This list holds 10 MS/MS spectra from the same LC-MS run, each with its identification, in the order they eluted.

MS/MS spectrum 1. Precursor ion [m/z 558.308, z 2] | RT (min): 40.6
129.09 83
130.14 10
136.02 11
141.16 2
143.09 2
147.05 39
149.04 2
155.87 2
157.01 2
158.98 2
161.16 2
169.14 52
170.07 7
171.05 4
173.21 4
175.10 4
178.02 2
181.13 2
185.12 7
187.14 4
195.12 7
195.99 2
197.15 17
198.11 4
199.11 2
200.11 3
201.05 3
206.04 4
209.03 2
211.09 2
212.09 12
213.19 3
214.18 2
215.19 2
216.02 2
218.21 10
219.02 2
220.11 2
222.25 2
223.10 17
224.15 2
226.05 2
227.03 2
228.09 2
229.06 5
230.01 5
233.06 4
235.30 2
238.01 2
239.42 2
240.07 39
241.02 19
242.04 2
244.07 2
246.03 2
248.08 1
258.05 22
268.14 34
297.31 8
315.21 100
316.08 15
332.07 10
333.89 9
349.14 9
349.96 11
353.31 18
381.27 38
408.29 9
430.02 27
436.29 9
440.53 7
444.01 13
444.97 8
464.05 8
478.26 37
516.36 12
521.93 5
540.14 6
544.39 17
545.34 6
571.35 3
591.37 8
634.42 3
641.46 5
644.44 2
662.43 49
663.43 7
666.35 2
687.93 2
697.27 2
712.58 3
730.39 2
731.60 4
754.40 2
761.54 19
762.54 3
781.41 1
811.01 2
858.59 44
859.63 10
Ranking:
1) EQPVALYPAK, very high, 99%
Matched intensity: 54%
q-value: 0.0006
Marked peaks: y_1-H2O at 129.09 | immonium Y at 136.02 | y_1 at 147.05 | y_2-H2O at 200.11 | y_2 at 218.21 | b_2-H2O at 240.07 | b_2 at 258.05 | y_3 at 315.21 | y_6++ at 332.07 | y_7++ at 381.27 | y_8++ at 430.02 | b_4-H2O at 436.29 | y_4 at 478.26 | y_5 at 591.37 | y_6 at 662.43 | y_6 iso1 at 663.43 | y_7 at 761.54 | y_7 iso1 at 762.54 | y_8 at 858.59 | y_8 iso1 at 859.63

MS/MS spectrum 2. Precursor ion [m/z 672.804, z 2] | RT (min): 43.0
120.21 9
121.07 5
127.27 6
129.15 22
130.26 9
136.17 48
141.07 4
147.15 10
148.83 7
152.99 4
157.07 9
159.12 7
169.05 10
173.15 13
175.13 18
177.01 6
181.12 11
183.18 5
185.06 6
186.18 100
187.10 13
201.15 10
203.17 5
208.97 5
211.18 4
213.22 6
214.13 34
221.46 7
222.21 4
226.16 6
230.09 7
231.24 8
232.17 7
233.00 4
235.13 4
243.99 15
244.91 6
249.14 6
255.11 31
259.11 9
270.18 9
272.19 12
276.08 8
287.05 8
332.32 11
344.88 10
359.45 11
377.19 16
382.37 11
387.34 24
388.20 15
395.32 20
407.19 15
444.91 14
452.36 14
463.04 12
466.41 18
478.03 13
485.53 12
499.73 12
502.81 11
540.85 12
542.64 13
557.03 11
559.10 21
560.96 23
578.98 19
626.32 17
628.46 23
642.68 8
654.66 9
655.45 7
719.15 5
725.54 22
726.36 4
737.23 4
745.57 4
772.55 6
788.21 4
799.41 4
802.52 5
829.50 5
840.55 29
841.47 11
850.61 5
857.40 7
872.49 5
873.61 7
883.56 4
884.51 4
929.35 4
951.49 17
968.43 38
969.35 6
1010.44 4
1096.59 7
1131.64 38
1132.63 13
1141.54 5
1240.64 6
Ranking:
1) NVYQDVC[+57.0215]AGYR, very high, 99%
Matched intensity: 37%
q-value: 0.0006
Marked peaks: immonium Y at 136.17 | y_1 at 175.13 | a_2 at 186.18 | b_2 at 214.13 | b_3 at 377.19 | y_3 at 395.32 | y_4 at 466.41 | y_5 at 626.32 | y_6 at 725.54 | y_6 iso1 at 726.36 | y_7 at 840.55 | y_7 iso1 at 841.47 | y_8-NH3 at 951.49 | y_8 at 968.43 | y_8 iso1 at 969.35 | y_9 at 1131.64 | y_9 iso1 at 1132.63

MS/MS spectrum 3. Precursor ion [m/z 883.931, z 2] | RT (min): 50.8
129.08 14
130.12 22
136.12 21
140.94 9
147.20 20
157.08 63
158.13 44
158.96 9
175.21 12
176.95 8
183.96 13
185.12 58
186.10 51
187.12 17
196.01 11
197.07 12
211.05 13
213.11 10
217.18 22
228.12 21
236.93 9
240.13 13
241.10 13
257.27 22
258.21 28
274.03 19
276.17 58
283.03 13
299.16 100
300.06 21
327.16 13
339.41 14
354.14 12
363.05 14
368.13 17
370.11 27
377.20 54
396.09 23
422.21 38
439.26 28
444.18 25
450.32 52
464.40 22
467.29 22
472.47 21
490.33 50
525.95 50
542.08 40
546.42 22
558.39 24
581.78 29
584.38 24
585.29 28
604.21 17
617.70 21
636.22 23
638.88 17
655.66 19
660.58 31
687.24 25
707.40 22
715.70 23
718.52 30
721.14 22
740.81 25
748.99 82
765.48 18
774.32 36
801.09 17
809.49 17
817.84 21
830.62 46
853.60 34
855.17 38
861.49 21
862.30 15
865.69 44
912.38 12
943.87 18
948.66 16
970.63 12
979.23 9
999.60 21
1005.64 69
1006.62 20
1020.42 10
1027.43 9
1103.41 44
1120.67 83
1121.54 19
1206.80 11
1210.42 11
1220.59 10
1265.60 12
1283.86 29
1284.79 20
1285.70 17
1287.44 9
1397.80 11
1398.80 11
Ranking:
1) ALNANYDGSSNGILTEK, very high, 99%
Matched intensity: 34%
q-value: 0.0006
Marked peaks: y_1-H2O at 129.08 | y_1-NH3 at 130.12 | immonium Y at 136.12 | y_1 at 147.20 | a_2 at 157.08 | b_2 at 185.12 | y_2-H2O at 258.21 | y_2 at 276.17 | b_3 at 299.16 | b_4 at 370.11 | y_3 at 377.20 | b_5-NH3 at 467.29 | y_4 at 490.33 | y_6 at 660.58 | y_7 at 774.32 | y_8 at 861.49 | y_9 at 948.66 | y_10 at 1005.64 | y_10 iso1 at 1006.62 | y_11 at 1120.67 | y_11 iso1 at 1121.54 | y_12-H2O at 1265.60 | y_13 at 1397.80 | y_13 iso1 at 1398.80

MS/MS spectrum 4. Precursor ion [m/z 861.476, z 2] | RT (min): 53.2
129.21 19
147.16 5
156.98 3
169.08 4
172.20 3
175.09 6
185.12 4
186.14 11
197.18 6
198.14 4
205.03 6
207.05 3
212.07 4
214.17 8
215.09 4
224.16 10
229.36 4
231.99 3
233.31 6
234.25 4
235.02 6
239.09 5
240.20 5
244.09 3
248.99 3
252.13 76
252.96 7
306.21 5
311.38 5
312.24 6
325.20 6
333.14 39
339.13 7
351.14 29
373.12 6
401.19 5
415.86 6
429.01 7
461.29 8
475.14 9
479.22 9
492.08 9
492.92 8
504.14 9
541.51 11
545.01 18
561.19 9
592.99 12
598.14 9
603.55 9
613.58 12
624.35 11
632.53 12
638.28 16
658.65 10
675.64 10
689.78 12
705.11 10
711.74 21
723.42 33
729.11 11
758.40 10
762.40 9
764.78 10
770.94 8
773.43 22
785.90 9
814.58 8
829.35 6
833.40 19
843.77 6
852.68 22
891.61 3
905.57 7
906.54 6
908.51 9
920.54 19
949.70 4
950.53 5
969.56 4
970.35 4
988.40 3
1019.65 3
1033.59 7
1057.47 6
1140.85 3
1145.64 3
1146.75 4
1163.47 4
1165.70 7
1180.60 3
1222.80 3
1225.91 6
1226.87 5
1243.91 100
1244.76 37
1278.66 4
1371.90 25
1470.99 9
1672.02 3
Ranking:
1) HNVKPLISIGGWTGSR, very high, 99%
Matched intensity: 42%
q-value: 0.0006
Marked peaks: y_1 at 175.09 | a_2 at 224.16 | b_2-NH3 at 235.02 | b_2 at 252.13 | b_3-H2O at 333.14 | b_3 at 351.14 | b_4-H2O at 461.29 | b_4 at 479.22 | y_12-H2O++ at 613.58 | y_8 at 833.40 | precursor-H2O++ at 852.68 | y_9 at 920.54 | y_10 at 1033.59 | y_11 at 1146.75 | y_12 at 1243.91 | y_12 iso1 at 1244.76 | y_13 at 1371.90 | y_14 at 1470.99

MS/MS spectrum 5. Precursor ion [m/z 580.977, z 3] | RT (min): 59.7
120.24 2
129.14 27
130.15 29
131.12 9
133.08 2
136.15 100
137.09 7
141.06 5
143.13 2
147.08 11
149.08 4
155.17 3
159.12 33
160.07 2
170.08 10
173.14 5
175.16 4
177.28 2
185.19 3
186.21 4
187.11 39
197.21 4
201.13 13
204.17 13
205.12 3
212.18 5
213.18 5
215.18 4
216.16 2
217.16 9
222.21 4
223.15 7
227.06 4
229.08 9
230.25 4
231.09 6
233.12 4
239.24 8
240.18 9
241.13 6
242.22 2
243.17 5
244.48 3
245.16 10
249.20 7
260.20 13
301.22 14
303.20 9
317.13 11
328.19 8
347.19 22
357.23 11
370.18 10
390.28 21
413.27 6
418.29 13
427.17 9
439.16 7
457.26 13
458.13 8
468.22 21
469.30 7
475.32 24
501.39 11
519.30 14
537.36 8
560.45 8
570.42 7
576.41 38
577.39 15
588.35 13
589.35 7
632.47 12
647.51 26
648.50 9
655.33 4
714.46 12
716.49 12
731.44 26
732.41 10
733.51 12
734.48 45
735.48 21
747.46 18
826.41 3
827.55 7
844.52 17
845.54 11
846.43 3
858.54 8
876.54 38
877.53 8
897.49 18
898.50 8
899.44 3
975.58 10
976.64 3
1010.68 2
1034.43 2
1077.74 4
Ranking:
1) KQPFTELYSAGTASLK, very high, 99%
Matched intensity: 46%
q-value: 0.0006
Marked peaks: immonium F at 120.24 | y_1-H2O or b_2++ at 129.14 | y_1-NH3 at 130.15 | immonium Y at 136.15 | y_1 at 147.08 | b_2-H2O at 239.24 | b_2-NH3 at 240.18 | y_2 or y_5++ at 260.20 | y_3 at 347.19 | y_4 at 418.29 | b_4 at 501.39 | y_5 at 519.30 | y_11++ at 570.42 | y_6 at 576.41 | y_6 iso1 at 577.39 | y_7 at 647.51 | y_7 iso1 at 648.50 | y_8-H2O at 716.49 | b_6 at 731.44 | b_6 iso1 at 732.41 | y_8 at 734.48 | y_8 iso1 at 735.48 | b_7-NH3 at 827.55 | b_7 at 844.52 | b_7 iso1 at 845.54 | y_9 at 897.49 | y_9 iso1 at 898.50 | y_10 at 1010.68

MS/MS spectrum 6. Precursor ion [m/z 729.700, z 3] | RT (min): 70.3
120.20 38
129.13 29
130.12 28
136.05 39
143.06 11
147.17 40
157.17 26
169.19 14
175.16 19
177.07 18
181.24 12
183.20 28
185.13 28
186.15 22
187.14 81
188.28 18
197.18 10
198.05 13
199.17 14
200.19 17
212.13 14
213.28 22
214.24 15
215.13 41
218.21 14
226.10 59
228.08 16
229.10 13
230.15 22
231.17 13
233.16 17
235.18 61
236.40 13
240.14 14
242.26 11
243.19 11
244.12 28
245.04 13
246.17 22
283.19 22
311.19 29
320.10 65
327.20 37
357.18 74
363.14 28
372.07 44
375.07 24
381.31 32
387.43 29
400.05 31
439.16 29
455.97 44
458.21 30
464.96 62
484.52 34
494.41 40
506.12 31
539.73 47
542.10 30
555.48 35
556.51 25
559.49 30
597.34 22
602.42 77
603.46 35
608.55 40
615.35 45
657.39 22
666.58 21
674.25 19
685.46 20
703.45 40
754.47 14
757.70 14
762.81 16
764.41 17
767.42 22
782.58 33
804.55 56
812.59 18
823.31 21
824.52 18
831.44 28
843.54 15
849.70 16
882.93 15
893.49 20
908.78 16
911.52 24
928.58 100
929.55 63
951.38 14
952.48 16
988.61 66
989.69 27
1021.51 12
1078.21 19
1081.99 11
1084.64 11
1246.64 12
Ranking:
1) TLNAADAQGVNGFPQTPMQVK, very high, 99%
Matched intensity: 28%
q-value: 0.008
Marked peaks: immonium F at 120.20 | y_1-H2O at 129.13 | y_1 at 147.17 | a_2 at 187.14 | b_2-H2O at 197.18 | b_2 at 215.13 | y_2 at 246.17 | b_3-H2O at 311.19 | y_8++ at 464.96 | y_5 at 602.42 | y_5 iso1 at 603.46 | b_7 at 657.39 | y_6-H2O at 685.46 | y_6 at 703.45 | b_8-H2O at 767.42 | y_7 at 831.44 | y_8-NH3 at 911.52 | y_8 at 928.58 | y_8 iso1 at 929.55 | y_11 at 1246.64

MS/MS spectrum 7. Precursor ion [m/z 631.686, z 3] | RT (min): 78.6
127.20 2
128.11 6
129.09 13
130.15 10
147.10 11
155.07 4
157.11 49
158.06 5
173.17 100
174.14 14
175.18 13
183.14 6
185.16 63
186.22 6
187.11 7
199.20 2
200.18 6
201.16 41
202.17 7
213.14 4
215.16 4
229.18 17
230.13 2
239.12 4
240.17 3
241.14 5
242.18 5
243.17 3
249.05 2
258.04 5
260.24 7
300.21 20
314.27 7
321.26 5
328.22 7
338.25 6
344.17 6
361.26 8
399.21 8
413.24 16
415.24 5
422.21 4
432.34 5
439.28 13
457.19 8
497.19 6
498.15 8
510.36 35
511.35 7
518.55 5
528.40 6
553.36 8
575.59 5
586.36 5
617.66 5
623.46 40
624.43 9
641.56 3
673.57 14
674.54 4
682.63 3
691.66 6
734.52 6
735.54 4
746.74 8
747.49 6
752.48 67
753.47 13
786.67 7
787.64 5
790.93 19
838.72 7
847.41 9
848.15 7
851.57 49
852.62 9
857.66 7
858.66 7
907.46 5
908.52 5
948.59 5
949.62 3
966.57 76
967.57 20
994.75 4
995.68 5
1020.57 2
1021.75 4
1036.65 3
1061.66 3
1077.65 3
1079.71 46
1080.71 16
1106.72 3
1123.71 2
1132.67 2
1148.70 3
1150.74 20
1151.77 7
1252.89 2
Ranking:
1) TVLAQEEQHAIGALATLK, very high, 99%
Matched intensity: 21%
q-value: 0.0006
Marked peaks: y_1-H2O at 129.09 | y_1 at 147.10 | a_2 at 173.17 | b_2-H2O at 183.14 | b_2 at 201.16 | y_2 at 260.24 | b_3 at 314.27 | y_3 at 361.26 | y_4 at 432.34 | y_7 at 673.57 | y_7 iso1 at 674.54 | y_8 at 786.67 | y_16++ at 847.41 | y_9 at 857.66 | y_10 at 994.75 | b_9 at 1036.65

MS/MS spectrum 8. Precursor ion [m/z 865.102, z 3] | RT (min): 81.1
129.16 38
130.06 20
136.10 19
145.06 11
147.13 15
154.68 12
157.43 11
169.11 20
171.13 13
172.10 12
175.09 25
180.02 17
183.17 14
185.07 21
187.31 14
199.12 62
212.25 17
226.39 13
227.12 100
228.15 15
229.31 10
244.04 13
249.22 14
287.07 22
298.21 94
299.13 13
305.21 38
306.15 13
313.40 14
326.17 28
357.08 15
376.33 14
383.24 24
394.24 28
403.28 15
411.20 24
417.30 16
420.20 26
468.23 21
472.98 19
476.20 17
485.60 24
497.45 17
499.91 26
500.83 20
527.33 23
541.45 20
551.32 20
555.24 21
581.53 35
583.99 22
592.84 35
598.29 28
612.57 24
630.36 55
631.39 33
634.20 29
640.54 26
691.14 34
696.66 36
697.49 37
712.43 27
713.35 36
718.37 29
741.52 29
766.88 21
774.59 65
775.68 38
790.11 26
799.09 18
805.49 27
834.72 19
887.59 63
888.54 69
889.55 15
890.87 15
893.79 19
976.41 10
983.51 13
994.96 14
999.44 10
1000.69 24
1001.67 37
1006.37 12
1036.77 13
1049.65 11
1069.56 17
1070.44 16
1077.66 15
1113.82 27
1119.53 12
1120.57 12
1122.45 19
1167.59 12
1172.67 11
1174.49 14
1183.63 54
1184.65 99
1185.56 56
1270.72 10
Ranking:
1) HGGLTM[+15.9949]VGNDANPEAIIIGSPLDGTK, very high, 99%
Matched intensity: 27%
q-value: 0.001
Marked peaks: y_1-H2O at 129.16 | y_1 at 147.13 | b_4++ at 183.17 | y_3 at 305.21 | y_4-NH3 at 403.28 | y_4 at 420.20 | b_10++ at 499.91 | y_6 at 630.36 | b_7 at 712.43 | y_8 at 774.59 | y_8 iso1 at 775.68 | y_9 at 887.59 | y_10 at 1000.69 | b_11 at 1069.56 | y_11 at 1113.82 | b_12 at 1183.63 | y_12 at 1184.65 | y_12 iso1 at 1185.56

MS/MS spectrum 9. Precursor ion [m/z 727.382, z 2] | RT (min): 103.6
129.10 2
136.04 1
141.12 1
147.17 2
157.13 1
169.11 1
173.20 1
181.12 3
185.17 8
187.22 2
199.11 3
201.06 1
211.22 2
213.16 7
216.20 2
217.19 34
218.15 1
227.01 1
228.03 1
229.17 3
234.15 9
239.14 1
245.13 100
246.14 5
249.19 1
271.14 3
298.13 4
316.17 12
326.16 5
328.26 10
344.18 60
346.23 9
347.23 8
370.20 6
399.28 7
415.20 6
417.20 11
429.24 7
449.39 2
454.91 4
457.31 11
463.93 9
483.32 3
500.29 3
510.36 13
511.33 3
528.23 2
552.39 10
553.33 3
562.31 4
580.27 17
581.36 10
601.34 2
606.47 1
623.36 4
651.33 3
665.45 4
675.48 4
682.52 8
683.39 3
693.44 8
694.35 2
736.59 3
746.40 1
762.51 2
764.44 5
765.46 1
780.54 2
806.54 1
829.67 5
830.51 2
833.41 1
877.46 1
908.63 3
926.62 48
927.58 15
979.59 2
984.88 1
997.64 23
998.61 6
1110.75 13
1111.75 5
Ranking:
1) DEVLAPFTAYLSK, very high, 99%
Matched intensity: 66%
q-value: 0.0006
Marked peaks: y_1 at 147.17 | a_2 at 217.19 | y_2 at 234.15 | b_2 at 245.13 | a_3 at 316.17 | b_3-H2O at 326.16 | b_3 at 344.18 | a_4 at 429.24 | b_4 at 457.31 | y_8++ at 463.93 | a_5 at 500.29 | y_4 or b_5-H2O at 510.36 | b_5 at 528.23 | y_5 at 581.36 | y_6-NH3 at 665.45 | y_6 at 682.52 | y_6 iso1 at 683.39 | y_8-H2O at 908.63 | y_8 at 926.62 | y_8 iso1 at 927.58 | y_9-H2O at 979.59 | y_9 at 997.64 | y_9 iso1 at 998.61 | y_10 at 1110.75 | y_10 iso1 at 1111.75

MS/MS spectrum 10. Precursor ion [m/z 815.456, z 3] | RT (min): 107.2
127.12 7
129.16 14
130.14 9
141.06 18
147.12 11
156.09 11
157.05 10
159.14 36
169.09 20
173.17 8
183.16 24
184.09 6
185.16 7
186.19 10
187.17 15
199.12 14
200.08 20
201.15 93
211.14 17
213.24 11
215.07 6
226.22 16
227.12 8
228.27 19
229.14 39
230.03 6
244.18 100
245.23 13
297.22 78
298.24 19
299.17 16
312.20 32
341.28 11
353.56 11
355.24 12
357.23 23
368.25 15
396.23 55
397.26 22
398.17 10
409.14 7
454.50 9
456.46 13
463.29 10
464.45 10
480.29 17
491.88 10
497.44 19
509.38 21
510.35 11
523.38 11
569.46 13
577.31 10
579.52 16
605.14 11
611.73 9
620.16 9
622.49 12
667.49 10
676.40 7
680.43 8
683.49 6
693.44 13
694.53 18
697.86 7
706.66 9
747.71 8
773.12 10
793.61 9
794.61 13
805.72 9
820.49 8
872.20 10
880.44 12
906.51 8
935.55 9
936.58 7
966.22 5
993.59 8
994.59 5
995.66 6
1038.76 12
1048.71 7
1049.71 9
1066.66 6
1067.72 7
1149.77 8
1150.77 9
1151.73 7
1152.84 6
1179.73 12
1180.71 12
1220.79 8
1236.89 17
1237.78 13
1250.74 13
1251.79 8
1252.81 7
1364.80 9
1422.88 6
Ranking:
1) EVTPAQVILAWSTLDNHIVIPK, very high, 99%
Matched intensity: 36%
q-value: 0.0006
Marked peaks: y_1-H2O at 129.16 | y_1 at 147.12 | immonium W at 159.14 | a_2 at 201.15 | b_2-H2O at 211.14 | y_2-H2O at 226.22 | b_2 at 229.14 | y_2 at 244.18 | b_3-H2O at 312.20 | y_3 at 357.23 | b_4-H2O at 409.14 | y_4 at 456.46 | b_5-H2O at 480.29 | y_5 at 569.46 | b_11++ at 605.14 | y_6 at 706.66 | y_13++ at 747.71 | y_7 at 820.49 | y_8 at 935.55 | y_9 at 1048.71 | y_10 or b_21++ at 1149.77 | y_11 at 1236.89 | y_11 iso1 at 1237.78 | y_12 at 1422.88

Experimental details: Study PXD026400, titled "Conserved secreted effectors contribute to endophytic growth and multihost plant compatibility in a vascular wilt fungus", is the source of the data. The sample analysed here came from Fusarium oxysporum f. sp. lycopersici 4287. Sample details: strain: 4287; extract: secreted proteins, 3 kDa cutoff concentrate, in-gel trypsin digest. Proteins were proteolysed with trypsin. The peptides were measured on LTQ Orbitrap Elite. The fragment scans are low resolution (about ±0.5 m/z).